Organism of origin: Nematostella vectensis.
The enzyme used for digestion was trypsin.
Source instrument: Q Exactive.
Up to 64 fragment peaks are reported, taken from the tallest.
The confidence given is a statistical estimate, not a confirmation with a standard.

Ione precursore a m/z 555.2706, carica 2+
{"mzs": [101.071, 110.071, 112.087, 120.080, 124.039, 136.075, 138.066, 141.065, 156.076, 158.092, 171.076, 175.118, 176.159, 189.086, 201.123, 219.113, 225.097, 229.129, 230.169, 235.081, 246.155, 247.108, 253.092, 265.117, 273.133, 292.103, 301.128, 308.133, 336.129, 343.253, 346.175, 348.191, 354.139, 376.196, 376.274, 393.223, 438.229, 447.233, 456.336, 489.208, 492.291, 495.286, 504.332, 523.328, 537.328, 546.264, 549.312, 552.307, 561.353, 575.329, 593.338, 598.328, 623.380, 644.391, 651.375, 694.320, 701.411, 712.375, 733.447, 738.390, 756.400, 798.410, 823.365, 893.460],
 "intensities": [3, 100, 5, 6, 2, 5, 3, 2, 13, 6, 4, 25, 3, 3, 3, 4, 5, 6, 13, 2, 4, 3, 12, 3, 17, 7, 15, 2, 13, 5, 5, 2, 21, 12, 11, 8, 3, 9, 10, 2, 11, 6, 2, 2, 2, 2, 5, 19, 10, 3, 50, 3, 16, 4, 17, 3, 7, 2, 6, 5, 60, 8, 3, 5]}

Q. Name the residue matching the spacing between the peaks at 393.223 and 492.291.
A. The difference is 99.068, which corresponds to valine (V), residue mass 99.068.

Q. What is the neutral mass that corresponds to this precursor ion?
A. 1108.527 Da, where the mass equals 2 times (m/z − 1.00728).

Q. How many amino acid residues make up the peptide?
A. 9 residues in total.

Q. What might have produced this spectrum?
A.
* TDHYTVFAR [very high, 99%]

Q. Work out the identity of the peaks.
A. {"y1": 175.118, "y2": 246.155, "y3": 393.223, "y4": 492.291, "y5": 593.338, "y6": 756.400, "y7": 893.460, "y7^2": 447.233, "b3": 354.139, "y1-NH3": 158.092, "y2-NH3": 229.129, "y3-NH3": 376.196, "y5-H2O": 575.329, "y6-H2O": 738.390, "y7-H2O^2": 438.229, "b3-H2O": 336.129, "a2": 189.086, "precursor-H2O^2": 546.264, "int TV": 201.123, "int FA": 219.113, "int DH-CO": 225.097, "int YT-H2O": 247.108, "int DH": 253.092, "int YT": 265.117, "int HY-CO": 273.133, "int HY": 301.128, "int TVF": 348.191, "imm. H": 110.071, "imm. R-NH3": 112.087, "imm. F": 120.080, "imm. Y": 136.075}

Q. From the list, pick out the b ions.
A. b3.